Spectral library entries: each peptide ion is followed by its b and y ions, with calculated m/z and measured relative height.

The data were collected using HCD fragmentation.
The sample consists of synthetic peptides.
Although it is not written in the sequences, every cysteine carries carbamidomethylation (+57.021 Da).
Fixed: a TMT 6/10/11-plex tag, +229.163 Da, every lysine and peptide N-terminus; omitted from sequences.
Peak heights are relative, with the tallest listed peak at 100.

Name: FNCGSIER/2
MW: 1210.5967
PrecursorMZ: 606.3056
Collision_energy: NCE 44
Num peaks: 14
175.119 100 y1
281.153 3 y5^2
304.162 8 y2
377.239 18 b1
417.246 4 y3
491.282 18 b2
504.278 4 y4
561.299 12 y5
651.312 10 b3
708.334 25 b4
721.330 8 y6
795.366 40 b5
835.373 11 y7
908.450 6 b6

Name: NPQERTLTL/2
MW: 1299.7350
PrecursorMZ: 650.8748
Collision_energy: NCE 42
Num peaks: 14
132.102 5 y1
233.150 21 y2
344.213 100 b1
427.738 19 b5^2
441.266 5 b2
478.262 8 b6^2
534.804 5 b7^2
569.324 30 b3
585.327 8 b8^2
603.382 15 y5
698.367 22 b4
732.425 5 y6
860.484 4 y7
957.536 41 y8

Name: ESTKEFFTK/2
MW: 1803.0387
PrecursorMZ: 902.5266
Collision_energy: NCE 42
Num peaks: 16
359.213 54 b1
376.276 100 y1
446.245 33 b2
477.323 49 y2
517.300 11 b5^2
547.292 25 b3
624.392 35 y3
629.384 11 y6^2
723.424 10 y8^2
771.460 29 y4
900.503 14 y5
904.550 30 b4
1033.593 37 b5
1180.661 20 b6
1327.730 6 b7
1445.840 6 y8

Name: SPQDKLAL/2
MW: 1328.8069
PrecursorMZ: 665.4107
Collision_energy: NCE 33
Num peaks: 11
317.202 100 b1
507.313 19 y7^2
507.803 33 b5^2
542.314 4 b3
564.345 51 b6^2
599.863 73 b7^2
657.341 47 b4
673.481 47 y4
788.508 4 y5
916.567 1 y6
1013.619 30 y7

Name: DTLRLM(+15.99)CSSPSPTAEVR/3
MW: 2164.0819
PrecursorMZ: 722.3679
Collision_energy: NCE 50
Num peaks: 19
175.119 100 y1
274.187 75 y2
345.197 41 b1
358.219 17 b4^2
403.230 5 y3
414.761 3 b5^2
446.245 54 b2
474.267 11 y4
488.278 1 b6^2
559.329 32 b3
568.294 2 b7^2
575.315 9 y5
655.326 9 b9^2
672.367 23 y6
759.400 9 y7
856.452 24 y8
943.484 8 y9
1030.516 11 y10
1190.547 4 y11

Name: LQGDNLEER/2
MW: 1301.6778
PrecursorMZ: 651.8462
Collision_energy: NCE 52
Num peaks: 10
175.119 100 y1
304.162 47 y2
343.254 39 b1
433.204 4 y3
471.313 16 b2
528.334 6 b3
546.288 3 y4
643.361 28 b4
660.331 9 y5
757.404 16 b5

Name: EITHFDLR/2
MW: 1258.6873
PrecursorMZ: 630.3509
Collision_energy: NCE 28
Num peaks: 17
175.119 18 y1
288.203 100 y2
355.705 4 b4^2
359.213 17 b1
403.230 1 y3
472.297 11 b2
486.753 20 b6^2
543.295 2 b7^2
550.298 1 y4
573.345 14 b3
687.357 3 y5
710.403 8 b4
788.405 4 y6
857.472 4 b5
901.489 6 y7
972.499 40 b6
1085.583 3 b7

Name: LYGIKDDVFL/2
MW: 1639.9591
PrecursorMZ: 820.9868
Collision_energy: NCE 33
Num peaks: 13
279.170 2 y2
343.254 16 b1
506.318 7 b2
517.344 4 b5^2
563.339 4 b3
574.858 24 b6^2
632.371 100 b7^2
676.423 5 b4
681.905 32 b8^2
755.440 43 b9^2
965.551 3 y6
1135.656 7 y8
1298.719 9 y9

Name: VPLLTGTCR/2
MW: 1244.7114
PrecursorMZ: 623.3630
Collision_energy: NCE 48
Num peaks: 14
175.119 61 y1
329.239 100 b1
335.150 16 y2
426.291 12 b2
436.197 4 y3
493.219 10 y4
539.375 28 b3
594.266 10 y5
652.460 8 b4
707.350 9 y6
753.507 1 b5
810.529 1 b6
820.435 5 y7
917.487 25 y8

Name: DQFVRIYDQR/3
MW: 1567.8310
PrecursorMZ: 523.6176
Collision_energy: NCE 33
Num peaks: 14
175.119 3 y1
303.178 54 y2
345.197 5 b1
438.250 3 b5^2
473.256 2 b2
494.793 1 b6^2
576.324 2 b7^2
581.268 1 y4
612.828 5 y9^2
620.324 4 b3
633.838 100 b8^2
694.352 2 y5
697.867 3 b9^2
719.393 1 b4

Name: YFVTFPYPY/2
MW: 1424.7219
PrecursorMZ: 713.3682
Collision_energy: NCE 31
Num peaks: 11
182.081 1 y1
279.134 100 y2
393.234 5 b1
442.197 2 y3
539.250 2 y4
540.302 10 b2
639.370 18 b3
740.418 36 b4
887.486 61 b5
984.539 7 b6
1147.603 31 b7

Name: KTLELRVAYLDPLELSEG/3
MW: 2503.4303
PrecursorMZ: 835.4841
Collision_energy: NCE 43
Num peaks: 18
205.082 2 y2
292.114 4 y3
294.218 1 b1^2
401.284 1 b3^2
465.805 5 b4^2
522.347 2 b5^2
587.428 3 b1
600.397 6 b6^2
649.932 2 b7^2
685.450 7 b8^2
688.476 2 b2
766.982 13 b9^2
823.524 7 b10^2
881.037 100 b11^2
929.564 6 b12^2
930.602 8 b4
986.106 4 b13^2
1050.627 3 b14^2

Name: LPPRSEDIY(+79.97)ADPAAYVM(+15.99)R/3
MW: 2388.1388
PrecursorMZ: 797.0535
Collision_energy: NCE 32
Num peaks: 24
175.119 9 y1
322.154 1 y2
343.254 27 b1
347.234 5 b4^2
390.750 2 b5^2
412.210 3 y7^2
421.223 1 y3
455.271 13 b6^2
512.785 73 b7^2
569.327 8 b8^2
584.286 1 y4
655.323 2 y5
690.842 8 b9^2
726.360 5 y6
783.874 100 b11^2
823.413 32 y7
867.919 5 b13^2
903.437 11 b14^2
984.969 4 b15^2
1023.953 7 y17^2
1108.021 2 b17^2
1252.507 2 y10
1365.591 4 y11
1566.740 2 b11